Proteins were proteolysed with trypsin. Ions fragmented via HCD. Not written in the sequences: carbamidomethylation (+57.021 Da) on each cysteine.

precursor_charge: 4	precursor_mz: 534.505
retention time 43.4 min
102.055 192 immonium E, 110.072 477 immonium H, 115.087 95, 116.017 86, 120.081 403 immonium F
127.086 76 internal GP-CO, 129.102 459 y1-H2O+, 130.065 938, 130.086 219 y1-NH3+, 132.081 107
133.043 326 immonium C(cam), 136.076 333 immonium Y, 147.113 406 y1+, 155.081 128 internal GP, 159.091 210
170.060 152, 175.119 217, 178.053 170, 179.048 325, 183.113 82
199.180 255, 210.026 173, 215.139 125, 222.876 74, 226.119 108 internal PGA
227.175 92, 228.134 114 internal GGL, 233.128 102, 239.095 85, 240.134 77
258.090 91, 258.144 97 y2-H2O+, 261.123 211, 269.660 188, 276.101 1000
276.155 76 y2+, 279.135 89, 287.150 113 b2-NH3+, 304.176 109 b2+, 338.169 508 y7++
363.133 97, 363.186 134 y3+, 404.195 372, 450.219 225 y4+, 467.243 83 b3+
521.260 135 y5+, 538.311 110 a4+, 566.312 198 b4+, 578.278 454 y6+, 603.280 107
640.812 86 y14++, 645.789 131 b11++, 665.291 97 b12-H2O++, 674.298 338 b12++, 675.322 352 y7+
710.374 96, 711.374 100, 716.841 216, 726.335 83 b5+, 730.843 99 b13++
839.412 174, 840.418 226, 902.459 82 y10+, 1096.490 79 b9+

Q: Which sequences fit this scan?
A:
1. FRYVCEGPSHGGLPGASSEK, near certain, 99%

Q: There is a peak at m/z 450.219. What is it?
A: The peak at m/z 450.219 belongs to y4+, i.e. the last 4 residues (SSEK), charge 1+.